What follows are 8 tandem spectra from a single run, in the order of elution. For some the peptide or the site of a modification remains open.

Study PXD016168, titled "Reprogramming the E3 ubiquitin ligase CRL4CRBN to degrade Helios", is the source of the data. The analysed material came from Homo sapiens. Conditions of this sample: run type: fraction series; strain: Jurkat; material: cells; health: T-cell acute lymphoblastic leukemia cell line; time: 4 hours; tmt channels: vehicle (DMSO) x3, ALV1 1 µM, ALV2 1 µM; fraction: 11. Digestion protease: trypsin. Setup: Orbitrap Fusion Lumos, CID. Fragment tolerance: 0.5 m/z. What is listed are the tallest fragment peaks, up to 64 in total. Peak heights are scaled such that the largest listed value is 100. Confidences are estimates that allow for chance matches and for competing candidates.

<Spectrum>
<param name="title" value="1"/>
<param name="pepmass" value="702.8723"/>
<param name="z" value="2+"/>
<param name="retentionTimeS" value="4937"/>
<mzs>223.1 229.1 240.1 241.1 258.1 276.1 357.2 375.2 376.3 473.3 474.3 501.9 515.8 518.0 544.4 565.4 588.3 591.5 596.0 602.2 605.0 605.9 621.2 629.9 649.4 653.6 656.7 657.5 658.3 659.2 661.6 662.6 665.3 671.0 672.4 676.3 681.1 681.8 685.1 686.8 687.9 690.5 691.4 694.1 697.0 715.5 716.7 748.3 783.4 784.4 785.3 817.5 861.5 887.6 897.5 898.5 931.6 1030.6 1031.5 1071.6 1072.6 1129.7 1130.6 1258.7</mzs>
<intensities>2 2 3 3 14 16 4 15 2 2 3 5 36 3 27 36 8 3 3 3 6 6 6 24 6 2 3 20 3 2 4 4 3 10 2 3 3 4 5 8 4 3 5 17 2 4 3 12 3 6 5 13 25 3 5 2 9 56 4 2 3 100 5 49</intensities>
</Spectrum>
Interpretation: [+229.1629]-NTVLC[+57.0215]NVVEQ
How sure: 0.99
Explained peaks:
| m/z | ion |
|---|---|
| 276.1 | y2+ |
| 375.2 | y3+ |
| 474.3 | y4+ |
| 588.3 | y5+ |
| 748.3 | y6+ |
| 861.5 | y7+ |
| 544.4 | b3+ |
| 657.5 | b4+ |
| 817.5 | b5+ |
| 931.6 | b6+ |
| 1030.6 | b7+ |
| 1129.7 | b8+ |
| 1258.7 | b9+ |
| 258.1 | y2-H2O+ |
| 357.2 | y3-H2O+ |
| 694.1 | p-H2O++ |
| 376.3 | y3+ iso1 |
| 658.3 | b4+ iso1 |
| 1031.5 | b7+ iso1 |
| 1130.6 | b8+ iso1 |

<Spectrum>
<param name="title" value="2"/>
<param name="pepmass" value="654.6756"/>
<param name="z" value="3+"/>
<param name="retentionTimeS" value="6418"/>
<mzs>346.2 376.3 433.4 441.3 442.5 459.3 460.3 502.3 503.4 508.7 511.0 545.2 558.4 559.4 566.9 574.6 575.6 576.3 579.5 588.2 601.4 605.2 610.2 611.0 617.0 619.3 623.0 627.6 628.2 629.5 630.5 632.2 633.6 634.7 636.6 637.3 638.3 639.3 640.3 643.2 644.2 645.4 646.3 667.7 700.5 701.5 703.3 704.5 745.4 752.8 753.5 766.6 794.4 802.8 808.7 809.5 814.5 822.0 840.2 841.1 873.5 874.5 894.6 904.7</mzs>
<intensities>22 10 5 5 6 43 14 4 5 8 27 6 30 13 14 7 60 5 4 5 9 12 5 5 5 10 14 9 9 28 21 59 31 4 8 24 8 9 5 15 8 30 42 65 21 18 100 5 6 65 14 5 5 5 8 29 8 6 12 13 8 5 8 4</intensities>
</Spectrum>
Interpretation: [+229.1629]-C[+57.0215]LGGQQM[+15.9949]ELAAVINGR
How sure: 0.90
Explained peaks:
| m/z | ion |
|---|---|
| 346.2 | y3+ |
| 459.3 | y4+ |
| 558.4 | y5+ |
| 629.5 | y6+ |
| 700.5 | y7+ |
| 503.4 | b2+ |
| 745.4 | b5+ |
| 873.5 | b6+ |
| 575.6 | b8++ |
| 632.2 | b9++ |
| 667.7 | b10++ |
| 703.3 | b11++ |
| 752.8 | b12++ |
| 894.6 | b15++ |
| 441.3 | y4-H2O+ |
| 623.0 | b9-H2O++ |
| 460.3 | y4+ iso1 |
| 559.4 | y5+ iso1 |
| 874.5 | b6+ iso1 |

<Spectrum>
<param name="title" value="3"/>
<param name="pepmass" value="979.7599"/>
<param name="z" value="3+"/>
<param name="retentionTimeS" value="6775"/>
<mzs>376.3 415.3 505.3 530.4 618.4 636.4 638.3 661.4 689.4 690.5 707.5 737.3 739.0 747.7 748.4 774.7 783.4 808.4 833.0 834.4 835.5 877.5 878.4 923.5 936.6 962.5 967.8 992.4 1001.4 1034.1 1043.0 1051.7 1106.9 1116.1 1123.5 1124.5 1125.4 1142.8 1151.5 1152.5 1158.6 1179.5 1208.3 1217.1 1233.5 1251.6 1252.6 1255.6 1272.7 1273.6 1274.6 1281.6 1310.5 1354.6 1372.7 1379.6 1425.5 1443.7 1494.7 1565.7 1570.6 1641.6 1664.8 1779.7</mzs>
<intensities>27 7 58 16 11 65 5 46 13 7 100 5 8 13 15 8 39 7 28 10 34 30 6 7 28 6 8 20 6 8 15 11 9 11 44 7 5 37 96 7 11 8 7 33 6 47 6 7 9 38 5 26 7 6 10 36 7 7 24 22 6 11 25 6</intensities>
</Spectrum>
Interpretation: [+229.1629]-NADMSEDMQQDAVDC[+47.9847]ATQAMEK[+229.1629]
How sure: 0.90
Explained peaks:
| m/z | ion |
|---|---|
| 376.3 | y1+ |
| 505.3 | y2+ |
| 636.4 | y3+ |
| 707.5 | y4+ |
| 835.5 | y5+ |
| 936.6 | y6+ |
| 1158.6 | y8+ |
| 1273.6 | y9+ |
| 1372.7 | y10+ |
| 1443.7 | y11+ |
| 415.3 | b2+ |
| 530.4 | b3+ |
| 661.4 | b4+ |
| 748.4 | b5+ |
| 877.5 | b6+ |
| 992.4 | b7+ |
| 1123.5 | b8+ |
| 1251.6 | b9+ |
| 1379.6 | b10+ |
| 1494.7 | b11+ |
| 747.7 | b11++ |
| 1565.7 | b12+ |
| 783.4 | b12++ |
| 1664.8 | b13+ |
| 833.0 | b13++ |
| 1779.7 | b14+ |
| 1001.4 | b16++ |
| 1116.1 | b18++ |
| 1151.5 | b19++ |
| 1217.1 | b20++ |
| 1281.6 | b21++ |
| 618.4 | y3-H2O+ |
| 689.4 | y4-H2O+ |
| 1255.6 | y9-H2O+ |
| 1354.6 | y10-H2O+ |
| 1233.5 | b9-H2O+ |
| 739.0 | b11-H2O++ |
| 1043.0 | b17-H2O++ |
| 1142.8 | b19-H2O++ |
| 1272.7 | b21-H2O++ |
| 878.4 | b6+ iso1 |
| 1124.5 | b8+ iso1 |
| 1252.6 | b9+ iso1 |
| 1274.6 | y9+ iso1 |

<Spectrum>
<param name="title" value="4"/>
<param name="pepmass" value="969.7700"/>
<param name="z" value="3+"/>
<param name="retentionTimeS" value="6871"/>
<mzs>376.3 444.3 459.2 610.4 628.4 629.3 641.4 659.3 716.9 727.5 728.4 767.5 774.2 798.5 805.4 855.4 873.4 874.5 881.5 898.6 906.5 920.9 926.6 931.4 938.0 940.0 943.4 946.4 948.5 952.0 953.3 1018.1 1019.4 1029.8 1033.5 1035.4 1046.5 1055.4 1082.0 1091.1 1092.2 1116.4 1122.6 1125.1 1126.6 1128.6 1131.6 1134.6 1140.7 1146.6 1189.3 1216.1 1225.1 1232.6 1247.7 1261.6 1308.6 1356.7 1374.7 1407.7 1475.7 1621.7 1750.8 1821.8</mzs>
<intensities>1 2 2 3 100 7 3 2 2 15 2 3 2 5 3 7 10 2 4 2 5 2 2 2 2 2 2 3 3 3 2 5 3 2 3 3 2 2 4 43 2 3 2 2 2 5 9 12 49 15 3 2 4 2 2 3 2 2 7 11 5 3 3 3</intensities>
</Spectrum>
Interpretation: EETVAEDVC[+57.0215]IDLTC[+57.0215]DSGSQAVPSPATR
How sure: 0.99
Explained peaks:
| m/z | ion |
|---|---|
| 444.3 | y4+ |
| 628.4 | y6+ |
| 727.5 | y7+ |
| 798.5 | y8+ |
| 926.6 | y9+ |
| 767.5 | y15++ |
| 881.5 | y17++ |
| 938.0 | y18++ |
| 1018.1 | y19++ |
| 1125.1 | y21++ |
| 1225.1 | y23++ |
| 459.2 | b4+ |
| 659.3 | b6+ |
| 774.2 | b7+ |
| 873.4 | b8+ |
| 1033.5 | b9+ |
| 1146.6 | b10+ |
| 1261.6 | b11+ |
| 1374.7 | b12+ |
| 1475.7 | b13+ |
| 1750.8 | b15+ |
| 1091.1 | b20++ |
| 1140.7 | b21++ |
| 1232.6 | b23++ |
| 610.4 | y6-H2O+ |
| 1216.1 | y23-H2O++ |
| 641.4 | b6-H2O+ |
| 855.4 | b8-H2O+ |
| 1128.6 | b10-H2O+ |
| 1046.5 | b19-H2O++ |
| 1082.0 | b20-H2O++ |
| 1131.6 | b21-H2O++ |
| 629.3 | y6+ iso1 |
| 728.4 | y7+ iso1 |
| 874.5 | b8+ iso1 |

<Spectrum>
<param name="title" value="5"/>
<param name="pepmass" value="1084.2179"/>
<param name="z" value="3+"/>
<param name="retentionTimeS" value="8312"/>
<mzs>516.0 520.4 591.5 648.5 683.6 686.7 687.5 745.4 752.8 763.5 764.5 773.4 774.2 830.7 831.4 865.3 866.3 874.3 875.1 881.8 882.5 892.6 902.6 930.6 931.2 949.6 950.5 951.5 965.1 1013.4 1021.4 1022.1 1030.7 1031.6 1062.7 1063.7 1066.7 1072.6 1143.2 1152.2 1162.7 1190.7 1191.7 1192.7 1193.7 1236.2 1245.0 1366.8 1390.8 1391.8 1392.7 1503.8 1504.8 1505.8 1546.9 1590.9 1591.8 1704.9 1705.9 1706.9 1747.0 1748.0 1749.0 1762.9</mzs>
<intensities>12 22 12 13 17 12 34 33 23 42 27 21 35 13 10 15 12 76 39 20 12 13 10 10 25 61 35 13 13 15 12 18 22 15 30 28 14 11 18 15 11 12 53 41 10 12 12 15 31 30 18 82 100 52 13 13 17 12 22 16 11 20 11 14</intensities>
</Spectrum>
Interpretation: [+229.1629]-IQSETNQC[+57.0215]SLISNGPSLELGEN[+0.9840]GASGK[+229.1629] selected as M+1
How sure: 0.80
Explained peaks:
| m/z | ion |
|---|---|
| 520.4 | y3+ |
| 591.5 | y4+ |
| 648.5 | y5+ |
| 763.5 | y6+ |
| 892.6 | y7+ |
| 949.6 | y8+ |
| 1062.7 | y9+ |
| 1191.7 | y10+ |
| 1391.8 | y12+ |
| 745.4 | y13++ |
| 773.4 | y14++ |
| 830.7 | y15++ |
| 1747.0 | y16+ |
| 874.3 | y16++ |
| 687.5 | b4+ |
| 902.6 | b6+ |
| 1190.7 | b8+ |
| 1390.8 | b10+ |
| 1503.8 | b11+ |
| 1590.9 | b12+ |
| 1704.9 | b13+ |
| 881.8 | b14++ |
| 1162.7 | a8+ |
| 1030.7 | b7+ or y19++ |
| 950.5 | y8+ iso1 |
| 1192.7 | y10+ iso1 |
| 1392.7 | y12+ iso1 |

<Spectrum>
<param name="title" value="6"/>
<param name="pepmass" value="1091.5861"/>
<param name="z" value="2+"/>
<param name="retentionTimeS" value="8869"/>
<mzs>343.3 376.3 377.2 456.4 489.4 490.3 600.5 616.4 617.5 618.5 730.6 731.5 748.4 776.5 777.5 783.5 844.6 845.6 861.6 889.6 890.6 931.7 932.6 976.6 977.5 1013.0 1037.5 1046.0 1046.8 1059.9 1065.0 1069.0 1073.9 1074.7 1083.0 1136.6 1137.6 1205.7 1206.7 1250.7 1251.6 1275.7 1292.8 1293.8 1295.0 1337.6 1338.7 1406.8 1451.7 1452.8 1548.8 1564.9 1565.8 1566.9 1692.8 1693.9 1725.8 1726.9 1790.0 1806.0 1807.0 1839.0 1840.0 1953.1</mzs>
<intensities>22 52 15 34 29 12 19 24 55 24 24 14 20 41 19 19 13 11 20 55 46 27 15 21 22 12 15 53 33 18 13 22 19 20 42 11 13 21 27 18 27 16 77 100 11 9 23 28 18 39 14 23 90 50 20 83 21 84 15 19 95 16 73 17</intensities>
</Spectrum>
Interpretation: [+229.1629]-ILC[+57.0215]C[+57.0215]ISC[+57.0215]NSNIQIK[+229.1629] selected as M+1
How sure: 0.98
Explained peaks:
| m/z | ion |
|---|---|
| 376.3 | y1+ |
| 489.4 | y2+ |
| 617.5 | y3+ |
| 730.6 | y4+ |
| 844.6 | y5+ |
| 931.7 | y6+ |
| 1205.7 | y8+ |
| 1292.8 | y9+ |
| 1565.8 | y11+ |
| 783.5 | y11++ |
| 1725.8 | y12+ |
| 1839.0 | y13+ |
| 343.3 | b1+ |
| 456.4 | b2+ |
| 616.4 | b3+ |
| 776.5 | b4+ |
| 889.6 | b5+ |
| 976.6 | b6+ |
| 1136.6 | b7+ |
| 1250.7 | b8+ |
| 1337.6 | b9+ |
| 1451.7 | b10+ |
| 1564.9 | b11+ |
| 1692.8 | b12+ |
| 1806.0 | b13+ |
| 600.5 | y3-NH3+ |
| 1275.7 | y9-NH3+ |
| 1548.8 | y11-NH3+ |
| 748.4 | a4+ |
| 861.6 | a5+ |
| 1083.0 | p-NH3++ |
| 377.2 | y1+ iso1 |
| 490.3 | y2+ iso1 |
| 618.5 | y3+ iso1 |
| 731.5 | y4+ iso1 |
| 777.5 | b4+ iso1 |
| 932.6 | y6+ iso1 |
| 1566.9 | y11+ iso1 |

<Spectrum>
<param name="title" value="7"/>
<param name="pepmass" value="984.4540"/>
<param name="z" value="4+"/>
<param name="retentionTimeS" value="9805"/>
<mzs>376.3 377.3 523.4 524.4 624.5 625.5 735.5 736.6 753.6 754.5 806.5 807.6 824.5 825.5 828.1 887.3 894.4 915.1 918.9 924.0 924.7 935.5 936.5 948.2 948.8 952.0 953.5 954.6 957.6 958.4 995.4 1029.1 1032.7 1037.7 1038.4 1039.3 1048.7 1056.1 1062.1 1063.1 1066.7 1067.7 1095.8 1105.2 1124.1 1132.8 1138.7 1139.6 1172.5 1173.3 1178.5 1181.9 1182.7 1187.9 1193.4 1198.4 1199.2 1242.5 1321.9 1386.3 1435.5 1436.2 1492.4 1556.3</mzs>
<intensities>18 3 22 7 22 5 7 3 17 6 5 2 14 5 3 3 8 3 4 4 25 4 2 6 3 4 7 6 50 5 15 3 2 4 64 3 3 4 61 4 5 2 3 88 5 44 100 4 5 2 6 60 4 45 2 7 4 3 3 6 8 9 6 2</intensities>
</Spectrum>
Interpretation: [+229.1629]-SFC[+57.0215]HNFLC[+57.0215]EDDQFEHQASC[+57.0215]QVLEAETFK[+229.1629]
How sure: 0.90
Explained peaks:
| m/z | ion |
|---|---|
| 376.3 | y1+ |
| 523.4 | y2+ |
| 624.5 | y3+ |
| 753.6 | y4+ |
| 824.5 | y5+ |
| 953.5 | y6+ |
| 1066.7 | y7+ |
| 1435.5 | b21++ |
| 1556.3 | b23++ |
| 735.5 | y4-H2O+ |
| 935.5 | y6-H2O+ |
| 524.4 | y2+ iso1 |
| 625.5 | y3+ iso1 |
| 736.6 | y4-H2O+ iso1 |
| 754.5 | y4+ iso1 |
| 825.5 | y5+ iso1 |
| 954.6 | y6+ iso1 |
| 1067.7 | y7+ iso1 |

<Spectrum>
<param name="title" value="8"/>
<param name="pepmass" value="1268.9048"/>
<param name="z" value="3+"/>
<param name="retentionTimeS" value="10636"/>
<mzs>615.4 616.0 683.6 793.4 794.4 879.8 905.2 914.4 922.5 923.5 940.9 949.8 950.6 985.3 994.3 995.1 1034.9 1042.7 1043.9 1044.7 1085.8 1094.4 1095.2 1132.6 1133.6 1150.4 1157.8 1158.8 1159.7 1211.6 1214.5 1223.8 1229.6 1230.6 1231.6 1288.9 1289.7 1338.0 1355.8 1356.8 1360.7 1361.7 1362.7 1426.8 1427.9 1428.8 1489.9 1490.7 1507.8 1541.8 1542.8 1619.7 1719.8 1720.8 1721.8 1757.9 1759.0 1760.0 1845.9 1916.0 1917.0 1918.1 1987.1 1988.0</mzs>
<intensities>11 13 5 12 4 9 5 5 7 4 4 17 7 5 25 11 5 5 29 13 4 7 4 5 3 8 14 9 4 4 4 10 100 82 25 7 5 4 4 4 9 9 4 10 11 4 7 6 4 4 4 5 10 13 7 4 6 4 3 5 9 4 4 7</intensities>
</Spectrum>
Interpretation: [+229.1629]-LGLGIDEDDPTADDTSAAVTEEMPPLEGDDDTS[+27.9949]R
How sure: 0.15
Runners-up: [+229.1629]-LGLGIDEDDPTADDTSAAVTEEMPPLEGDDDT[+27.9949]SR 0.15
The doubt is over which residue is modified.
Explained peaks, taking the likeliest candidate:
| m/z | ion |
|---|---|
| 793.4 | y7+ |
| 922.5 | y8+ |
| 1229.6 | y11+ |
| 615.4 | y11++ |
| 1360.7 | y12+ |
| 1489.9 | y13+ |
| 1719.8 | y15+ |
| 683.6 | b5+ |
| 1042.7 | b8+ |
| 1157.8 | b9+ |
| 1355.8 | b11+ |
| 1426.8 | b12+ |
| 1541.8 | b13+ |
| 1757.9 | b15+ |
| 879.8 | b15++ |
| 1916.0 | b17+ |
| 1987.1 | b18+ |
| 994.3 | b18++ |
| 1043.9 | b19++ |
| 1094.4 | b20++ |
| 1288.9 | b23++ |
| 1211.6 | y11-H2O+ |
| 794.4 | y7+ iso1 |
| 923.5 | y8+ iso1 |
| 1230.6 | y11+ iso1 |
| 1356.8 | b11+ iso1 |
| 1361.7 | y12+ iso1 |
| 1427.9 | b12+ iso1 |
| 1490.7 | y13+ iso1 |
| 1542.8 | b13+ iso1 |
| 1720.8 | y15+ iso1 |